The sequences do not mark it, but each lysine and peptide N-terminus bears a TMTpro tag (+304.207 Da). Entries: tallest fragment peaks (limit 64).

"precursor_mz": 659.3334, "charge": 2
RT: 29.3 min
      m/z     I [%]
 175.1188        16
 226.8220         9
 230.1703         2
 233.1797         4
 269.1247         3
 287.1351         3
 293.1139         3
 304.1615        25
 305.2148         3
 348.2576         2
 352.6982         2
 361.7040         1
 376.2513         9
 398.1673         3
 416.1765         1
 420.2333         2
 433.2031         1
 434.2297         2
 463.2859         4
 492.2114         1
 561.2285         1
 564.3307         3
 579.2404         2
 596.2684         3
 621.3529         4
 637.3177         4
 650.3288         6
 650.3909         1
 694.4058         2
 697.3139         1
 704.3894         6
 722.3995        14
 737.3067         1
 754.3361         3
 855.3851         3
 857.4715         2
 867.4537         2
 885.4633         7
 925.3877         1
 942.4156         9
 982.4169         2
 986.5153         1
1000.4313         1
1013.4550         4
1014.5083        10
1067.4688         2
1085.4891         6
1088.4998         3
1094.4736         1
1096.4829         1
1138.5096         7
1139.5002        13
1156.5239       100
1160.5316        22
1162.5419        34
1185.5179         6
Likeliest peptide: ASTGTYEER
Conf.: firm
Elemental formula: C49[13C]7H89N13[15N]2O21
Theoretical neutral mass: 1316.6533 Da
Error: -0.8 ppm
Explained intensity: 37%
Backbone bonds with an ion: 8 of 8
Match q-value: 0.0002
Species: Bdellovibrio bacteriovorus
Observed mass: 1316.652 Da
Residues whose order the peaks leave open: none
Explained peaks:
- y1, 175.12
- y2-NH3, 287.14
- y2, 304.16
- tag ion, 305.21
- a1, 348.26
- b1, 376.25
- y3-NH3, 416.18
- y3, 433.20
- b2, 463.29
- b3, 564.33
- y4-NH3, 579.24
- y4, 596.27
- b4, 621.35
- parent-H2O++, 650.33
- a5, 694.41
- y5, 697.31
- b5-H2O, 704.39
- b5, 722.40
- y6-NH3, 737.31
- y6, 754.34
- y7, 855.39
- a6, 857.47
- b6-H2O, 867.45
- b6, 885.46
- y8-NH3, 925.39
- y8, 942.42
- a7, 986.52
- b7, 1014.51

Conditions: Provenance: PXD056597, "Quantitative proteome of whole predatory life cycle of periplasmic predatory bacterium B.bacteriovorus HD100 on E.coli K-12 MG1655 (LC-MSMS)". This sample is of Bdellovibrio bacteriovorus HD100 origin. Experimental condition: strain: HD100 and K-12 MG1655; material: cell pellet; genotype: wild type; medium: Ca/HEPES buffer. The digesting enzyme was trypsin. Acquisition instrument: Orbitrap Fusion Lumos.